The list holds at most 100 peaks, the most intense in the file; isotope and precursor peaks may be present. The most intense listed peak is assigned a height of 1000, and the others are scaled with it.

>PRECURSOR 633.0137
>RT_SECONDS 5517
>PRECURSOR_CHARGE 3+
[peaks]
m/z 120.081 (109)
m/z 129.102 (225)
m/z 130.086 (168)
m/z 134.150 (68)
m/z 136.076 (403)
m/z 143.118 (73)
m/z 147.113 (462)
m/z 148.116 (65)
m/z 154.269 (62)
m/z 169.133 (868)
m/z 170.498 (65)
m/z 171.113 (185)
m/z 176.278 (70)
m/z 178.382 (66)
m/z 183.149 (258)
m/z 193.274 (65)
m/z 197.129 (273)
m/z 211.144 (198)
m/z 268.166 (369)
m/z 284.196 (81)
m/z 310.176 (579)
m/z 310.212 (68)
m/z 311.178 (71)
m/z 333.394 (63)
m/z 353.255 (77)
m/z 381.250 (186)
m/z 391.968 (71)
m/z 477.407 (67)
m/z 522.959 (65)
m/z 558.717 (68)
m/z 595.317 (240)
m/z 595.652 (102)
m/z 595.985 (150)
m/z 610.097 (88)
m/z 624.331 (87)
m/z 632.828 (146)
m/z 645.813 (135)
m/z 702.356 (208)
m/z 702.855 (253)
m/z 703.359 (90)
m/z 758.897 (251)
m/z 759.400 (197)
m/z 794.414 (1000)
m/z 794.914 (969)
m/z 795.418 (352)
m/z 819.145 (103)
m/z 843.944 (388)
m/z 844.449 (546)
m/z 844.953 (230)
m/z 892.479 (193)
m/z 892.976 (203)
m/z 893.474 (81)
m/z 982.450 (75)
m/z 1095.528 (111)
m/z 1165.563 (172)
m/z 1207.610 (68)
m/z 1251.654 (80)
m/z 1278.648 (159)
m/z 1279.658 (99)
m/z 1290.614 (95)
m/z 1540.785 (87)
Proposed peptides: {"LPVALIYTRMDNSIYK": "99%"}
Mods: none
Molecular formula: C87H141N21O24S
Theoretical neutral mass: 1896.0179 Da
Error: +0.7 ppm
Matched intensity: 84%
Bonds covered: 9 of 15
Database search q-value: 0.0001
Species: Trichoplusia ni
Observed mass: 1896.019 Da
Order not shown by the fragments: Y7-D11, N12-I14
Annotation:
794.414	y13++
794.914	y13++ M+1
169.133	internal-PV-CO
310.176	y2
844.449	y14++ M+1
147.113	y1
136.076	immonium Y
843.944	y14++
268.166	internal-PVA
795.418	y13++ M+2
197.129	internal-PV
183.149	a2
702.855	y11++ M+1
758.897	y12++
595.317	y15+++
844.953	y14++ M+2
129.102	y1-H2O
702.356	y11++
892.976	y15++ M+1
211.144	b2
759.400	y12++ M+1
892.479	y15++
381.250	b4
171.113	internal-VA
130.086	y1-NH3
595.985	y15+++ M+2
645.813	y10++
595.652	y15+++ M+1
1290.614	y10
703.359	y11++ M+2
624.331	y5
893.474	y15++ M+2
284.196	internal-VAL
353.255	a4
143.118	internal-VA-CO
311.178	y2 M+1
310.212	b3
148.116	y1 M+1

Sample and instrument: The biological source of the sample is Trichoplusia ni. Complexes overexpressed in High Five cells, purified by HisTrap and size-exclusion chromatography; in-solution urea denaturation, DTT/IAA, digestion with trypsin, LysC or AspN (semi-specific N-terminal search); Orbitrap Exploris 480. Sample details: strain: High Five cells; material: purified recombinant human UBR4/KCMF1/CALM1 complex with copurified insect proteins; extract: HisTrap affinity and size-exclusion purification. Proteins were digested with trypsin. Fragment spectra were generated by HCD and measured on Orbitrap Exploris 480.